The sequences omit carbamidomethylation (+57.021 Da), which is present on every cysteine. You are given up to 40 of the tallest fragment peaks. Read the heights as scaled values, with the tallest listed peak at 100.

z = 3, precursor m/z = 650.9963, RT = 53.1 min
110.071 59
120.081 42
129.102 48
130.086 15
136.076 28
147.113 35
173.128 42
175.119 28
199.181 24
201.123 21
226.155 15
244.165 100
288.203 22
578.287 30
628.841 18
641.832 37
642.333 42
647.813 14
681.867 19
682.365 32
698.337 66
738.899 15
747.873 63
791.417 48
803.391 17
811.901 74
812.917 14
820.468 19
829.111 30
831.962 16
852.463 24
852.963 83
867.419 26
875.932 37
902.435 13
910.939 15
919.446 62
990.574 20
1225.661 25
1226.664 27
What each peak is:
y1 175.119
y2 288.203
y10++ 647.813
y11++ 698.337
y12++ 747.873
y13++ 811.901
y14++ 875.932
y15++ 919.446
b2 201.123
y13-NH3++ 803.391
y14-NH3++ 867.419
y15-NH3++ 910.939
a2 173.128
imm. F 120.081
Peptide call: LSQQVTQFGREMEELR (firm, 99%)
Molecular formula: C82H135N25O28S
From protein: Nesprin-1 (Syne1, Q6ZWR6)
Organism: Mus musculus
Order not fixed by the main ion series: Q7-E14

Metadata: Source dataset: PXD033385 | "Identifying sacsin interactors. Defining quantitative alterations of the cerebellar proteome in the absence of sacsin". Organisms in this study: Homo sapiens and Mus musculus. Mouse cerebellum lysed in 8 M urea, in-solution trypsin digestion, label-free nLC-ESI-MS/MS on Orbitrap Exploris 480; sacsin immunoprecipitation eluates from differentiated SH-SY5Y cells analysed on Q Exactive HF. Sample details: strain: C57BL/6; material: cerebellum; genotype: Sacs knockout; extract: whole tissue lysate (8 M urea); method: Orbitrap Exploris 480. Cleaved with trypsin. Fragmentation was carried out by HCD.